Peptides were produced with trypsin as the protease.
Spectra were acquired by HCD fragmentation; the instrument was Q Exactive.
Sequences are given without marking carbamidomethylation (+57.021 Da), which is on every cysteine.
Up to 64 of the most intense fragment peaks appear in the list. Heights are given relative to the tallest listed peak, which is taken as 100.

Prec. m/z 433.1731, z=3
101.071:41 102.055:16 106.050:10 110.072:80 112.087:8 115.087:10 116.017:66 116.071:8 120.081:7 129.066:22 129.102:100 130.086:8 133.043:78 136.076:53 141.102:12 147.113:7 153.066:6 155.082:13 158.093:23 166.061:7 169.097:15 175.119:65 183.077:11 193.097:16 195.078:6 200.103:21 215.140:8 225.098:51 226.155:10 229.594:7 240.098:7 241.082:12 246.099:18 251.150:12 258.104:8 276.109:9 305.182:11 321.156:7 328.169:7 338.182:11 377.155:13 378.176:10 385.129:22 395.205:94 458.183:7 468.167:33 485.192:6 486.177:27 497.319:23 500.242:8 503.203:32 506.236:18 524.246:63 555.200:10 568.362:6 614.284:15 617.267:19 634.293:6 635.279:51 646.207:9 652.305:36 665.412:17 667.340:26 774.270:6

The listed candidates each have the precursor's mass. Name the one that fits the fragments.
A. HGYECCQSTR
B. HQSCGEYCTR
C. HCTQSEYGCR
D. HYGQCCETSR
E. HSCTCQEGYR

E fits best. Per candidate, the matched b and y ions number 2 for A, 1 for B, 1 for C, 2 for D and 10 for E.

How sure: 0.99
Annotation:
101.07: immonium Q
102.06: immonium E
110.07: immonium H
112.09: immonium R-NH3
133.04: immonium C(cam)
136.08: immonium Y
158.09: y1-NH3
175.12: y1
225.10: b2
321.16: y2-NH3
338.18: y2
378.18: y3-NH3
385.13: b3
395.21: y3
458.18: a4
468.17: b4-H2O
486.18: b4
506.24: y4-H2O
524.25: y4
634.29: y5-H2O
635.28: y5-NH3
646.21: b5
652.31: y5
774.27: b6